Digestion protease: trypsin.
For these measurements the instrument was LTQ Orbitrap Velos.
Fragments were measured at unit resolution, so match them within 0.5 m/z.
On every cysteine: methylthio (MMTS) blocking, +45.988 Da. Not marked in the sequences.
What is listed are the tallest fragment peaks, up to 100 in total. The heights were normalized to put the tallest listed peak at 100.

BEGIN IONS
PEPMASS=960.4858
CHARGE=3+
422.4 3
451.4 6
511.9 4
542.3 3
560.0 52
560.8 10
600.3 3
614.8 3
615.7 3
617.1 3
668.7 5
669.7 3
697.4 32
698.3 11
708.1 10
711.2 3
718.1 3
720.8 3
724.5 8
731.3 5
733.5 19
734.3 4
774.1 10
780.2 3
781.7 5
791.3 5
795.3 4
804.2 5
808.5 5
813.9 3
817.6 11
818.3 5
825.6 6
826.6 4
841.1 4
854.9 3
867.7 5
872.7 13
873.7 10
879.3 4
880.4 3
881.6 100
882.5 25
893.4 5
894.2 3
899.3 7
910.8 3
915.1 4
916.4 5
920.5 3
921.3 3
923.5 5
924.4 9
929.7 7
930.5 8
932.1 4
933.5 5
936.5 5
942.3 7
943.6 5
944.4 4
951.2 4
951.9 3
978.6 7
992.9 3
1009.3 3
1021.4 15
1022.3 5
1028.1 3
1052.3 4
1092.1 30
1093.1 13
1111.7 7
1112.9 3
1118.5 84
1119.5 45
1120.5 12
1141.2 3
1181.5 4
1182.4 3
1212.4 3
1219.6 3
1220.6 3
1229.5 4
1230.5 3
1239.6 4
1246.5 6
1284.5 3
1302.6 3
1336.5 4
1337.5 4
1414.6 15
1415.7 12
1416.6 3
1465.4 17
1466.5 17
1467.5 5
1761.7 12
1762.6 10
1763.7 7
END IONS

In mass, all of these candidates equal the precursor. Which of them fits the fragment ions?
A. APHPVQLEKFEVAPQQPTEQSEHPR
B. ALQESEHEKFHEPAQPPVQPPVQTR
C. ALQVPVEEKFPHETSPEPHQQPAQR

ALQESEHEKFHEPAQPPVQPPVQTR, choice B.

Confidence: 0.99
Assigned peaks:
- 697.4: y6
- 924.4: y8 +VQ
- 1021.4: y9 +P
- 1118.5: y10 +P
- 560.0: y10(2+)
- 1246.5: y11 +Q
- 1414.6: y13 +PA
- 708.1: y13(2+)
- 1219.6: y21(2+)
- 795.3: b7
- 1052.3: b9 +EK
- 1336.5: b11 +FH
- 668.7: b11(2+)
- 1465.4: b12 +E
- 733.5: b12(2+)
- 781.7: b13(2+) +P
- 817.6: b14(2+) +A
- 1761.7: b15 +Q
- 881.6: b15(2+)
- 1092.1: b19(2+)
- 1302.6: b23(2+)
- 1181.5: b10-H2O
- 724.5: b12-H2O(2+) or b12-NH3(2+)
- 872.7: b15-H2O(2+) or b15-NH3(2+)
- 698.3: y6 M+1
- 1022.3: y9 M+1
- 1119.5: y10 M+1
- 1337.5: b11 M+1
- 1415.7: y13 M+1
- 1466.5: b12 M+1
- 1762.6: b15 M+1